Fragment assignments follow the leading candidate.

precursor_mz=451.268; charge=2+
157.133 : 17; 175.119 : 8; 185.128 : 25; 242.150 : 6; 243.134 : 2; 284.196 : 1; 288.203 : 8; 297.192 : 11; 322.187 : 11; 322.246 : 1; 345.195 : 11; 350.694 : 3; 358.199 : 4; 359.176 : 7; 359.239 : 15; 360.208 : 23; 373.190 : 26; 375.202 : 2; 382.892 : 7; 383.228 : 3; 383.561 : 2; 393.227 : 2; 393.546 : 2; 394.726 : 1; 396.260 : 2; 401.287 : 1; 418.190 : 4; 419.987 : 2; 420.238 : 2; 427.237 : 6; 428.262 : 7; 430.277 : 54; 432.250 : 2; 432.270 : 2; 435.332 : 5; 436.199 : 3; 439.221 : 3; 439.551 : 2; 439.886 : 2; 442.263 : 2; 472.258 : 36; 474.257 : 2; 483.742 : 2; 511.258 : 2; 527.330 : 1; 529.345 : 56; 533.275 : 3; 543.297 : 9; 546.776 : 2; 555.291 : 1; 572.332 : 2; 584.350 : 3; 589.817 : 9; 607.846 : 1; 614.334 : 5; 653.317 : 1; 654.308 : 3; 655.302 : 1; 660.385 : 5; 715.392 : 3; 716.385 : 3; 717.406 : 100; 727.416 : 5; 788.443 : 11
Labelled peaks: y1 = 175.12; y2 = 288.20; y3 = 359.24; y4 = 430.28; y5 = 529.35; y6 = 660.39; y7 = 717.41; y8 = 788.44; y8++ = 394.73; b2 = 185.13; b3 = 242.15; b4 = 373.19; b5 = 472.26; b6 = 543.30; b7 = 614.33; b8 = 727.42; y6-NH3++ = 322.19; y7-NH3++ = 350.69; a2 = 157.13; a4 = 345.20; parent-H2O++ = 442.26; int(AGMV) = 359.18
Likeliest peptide: IAGMVAALR
How sure: almost certain, 99%
Competing matches: none
Monoisotopic mass: 900.5215 Da | Cleavages seen: 8 of 8 | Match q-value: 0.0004 | Residues the ladder does not order: none

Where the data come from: Digestion was done with trypsin. Instrument: LTQ Orbitrap Velos, CID.